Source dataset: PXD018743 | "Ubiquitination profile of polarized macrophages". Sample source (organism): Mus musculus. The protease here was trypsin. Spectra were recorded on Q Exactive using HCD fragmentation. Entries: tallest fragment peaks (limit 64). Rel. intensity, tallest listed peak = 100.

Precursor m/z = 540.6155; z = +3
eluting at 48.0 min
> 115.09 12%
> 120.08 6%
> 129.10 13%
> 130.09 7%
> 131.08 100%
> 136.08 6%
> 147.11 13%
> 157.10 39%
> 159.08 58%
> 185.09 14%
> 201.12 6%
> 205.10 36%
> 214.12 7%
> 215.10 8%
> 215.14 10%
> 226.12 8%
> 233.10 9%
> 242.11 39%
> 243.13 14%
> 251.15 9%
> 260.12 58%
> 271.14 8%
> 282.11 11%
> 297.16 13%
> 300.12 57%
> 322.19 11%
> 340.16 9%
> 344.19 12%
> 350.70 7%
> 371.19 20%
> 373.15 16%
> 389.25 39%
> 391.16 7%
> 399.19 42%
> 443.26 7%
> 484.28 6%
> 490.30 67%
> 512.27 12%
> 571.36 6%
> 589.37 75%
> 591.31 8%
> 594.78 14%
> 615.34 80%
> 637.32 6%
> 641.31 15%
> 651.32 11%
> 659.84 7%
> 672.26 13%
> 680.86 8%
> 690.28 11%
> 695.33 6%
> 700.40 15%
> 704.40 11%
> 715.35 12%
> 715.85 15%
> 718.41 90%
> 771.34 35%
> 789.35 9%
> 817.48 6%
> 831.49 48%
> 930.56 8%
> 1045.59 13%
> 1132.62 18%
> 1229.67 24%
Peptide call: SATMPSDVLEVTK(gg)K (very strong)
Modifications: a diglycine remnant of ubiquitin on K13; Theoretical neutral mass: 1618.8236 Da; Bonds covered: 12 of 13; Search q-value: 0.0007; Source protein: Eukaryotic initiation factor 4A-I (Eif4a1, P60843); Position in protein: 213-226; Protein's organism: Mus musculus; Measured neutral mass: 1618.825 Da; Peptide ends: one end was not made by the enzyme; Order taken from the database: S1-A2
Peak annotations: {"y1-H2O": 129.10, "y1-NH3": 130.09, "a2": 131.08, "y1": 147.11, "internal-PS-CO": 157.10, "b2": 159.08, "internal-PS": 185.09, "internal-VT": 201.12, "internal-TM-CO": 205.10, "internal-DV": 215.10, "internal-LE-CO": 215.14, "internal-TM": 233.10, "b3-H2O": 242.11, "internal-LE": 243.13, "b3": 260.12, "internal-PSD-H2O": 282.11, "internal-PSD": 300.12, "internal-TK(gg)": 344.19, "y5-H2O++": 350.70, "b4-H2O": 373.15, "y2": 389.25, "b4": 391.16, "internal-PSDV": 399.19, "internal-VTK(gg)": 443.26, "y3": 490.30, "internal-PSDVL": 512.27, "y4-H2O": 571.36, "y4": 589.37, "y10++": 615.34, "internal-PSDVLE": 641.31, "b7-H2O": 672.26, "y11++": 680.86, "b7": 690.28, "y5-H2O": 700.40, "y5": 718.41, "b8-H2O": 771.34, "b8": 789.35, "y6": 831.49, "y7": 930.56, "y8": 1045.59, "y9": 1132.62, "y10": 1229.67}